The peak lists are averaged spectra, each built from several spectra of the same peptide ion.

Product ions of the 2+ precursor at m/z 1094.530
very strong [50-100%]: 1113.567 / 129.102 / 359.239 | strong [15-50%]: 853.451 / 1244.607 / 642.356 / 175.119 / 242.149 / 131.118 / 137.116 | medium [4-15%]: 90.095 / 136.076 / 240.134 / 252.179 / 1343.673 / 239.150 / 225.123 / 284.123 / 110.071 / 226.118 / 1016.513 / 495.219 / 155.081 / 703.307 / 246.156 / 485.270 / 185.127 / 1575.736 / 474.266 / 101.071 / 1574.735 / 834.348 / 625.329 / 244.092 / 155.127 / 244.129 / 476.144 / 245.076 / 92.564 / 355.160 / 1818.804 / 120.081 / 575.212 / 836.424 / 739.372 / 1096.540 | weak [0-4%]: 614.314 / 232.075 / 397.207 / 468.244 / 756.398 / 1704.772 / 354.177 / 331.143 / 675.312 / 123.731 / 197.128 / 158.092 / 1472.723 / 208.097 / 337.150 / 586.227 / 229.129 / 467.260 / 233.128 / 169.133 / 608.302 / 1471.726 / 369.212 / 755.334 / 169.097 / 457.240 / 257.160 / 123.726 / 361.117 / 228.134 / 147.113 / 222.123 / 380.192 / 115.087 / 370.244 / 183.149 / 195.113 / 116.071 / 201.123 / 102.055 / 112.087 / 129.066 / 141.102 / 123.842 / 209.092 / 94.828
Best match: LQKN[+0.9840]ECQVMPYPNPADIAR (99%)
Chemical formula: C94H150N26O30S2 | Calculated monoisotopic mass: 2187.0453 Da | Protein's organism: Escherichia coli
Fragment ions: 175.119 -> y1 | 246.156 -> y2 | 359.239 -> y3 | 474.266 -> y4 | 642.356 -> y6 | 756.398 -> y7 | 853.451 -> y8 | 1016.513 -> y9 | 1113.567 -> y10 | 1244.607 -> y11 | 1343.673 -> y12 | 1471.726 -> y13 | 1574.735 -> y14 | 1818.804 -> y16 | 242.149 -> b2 | 370.244 -> b3 | 485.270 -> b4 | 614.314 -> b5 | 158.092 -> y1-NH3 | 229.129 -> y2-NH3 | 457.240 -> y4-NH3 | 625.329 -> y6-NH3 | 739.372 -> y7-NH3 | 836.424 -> y8-NH3 | 1096.540 -> y10-NH3 | 225.123 -> b2-NH3 | 467.260 -> b4-H2O | 468.244 -> b4-NH3 | 141.102 -> int. PA-CO | 169.097 -> int. PA | 185.127 -> int. IA | 228.134 -> int. QV | 232.075 -> int. CQ | 244.129 -> int. KN[+0.9840] | 245.076 -> int. N[+0.9840]E | 257.160 -> int. QK | 284.123 -> int. PAD | 331.143 -> int. CQV | 361.117 -> int. ECQ | 380.192 -> int. PNPA | 397.207 -> int. PADI | 476.144 -> int. N[+0.9840]ECQ | 495.219 -> int. PNPAD | 608.302 -> int. PNPADI | 101.071 -> imm(Q) | 102.055 -> imm(E) | 112.087 -> imm(R-NH3) | 136.076 -> imm(Y) | 1472.723 -> y13 iso1 | 1575.736 -> y14 iso1

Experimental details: The biological material was derived from Escherichia coli. Spectra were acquired by HCD fragmentation.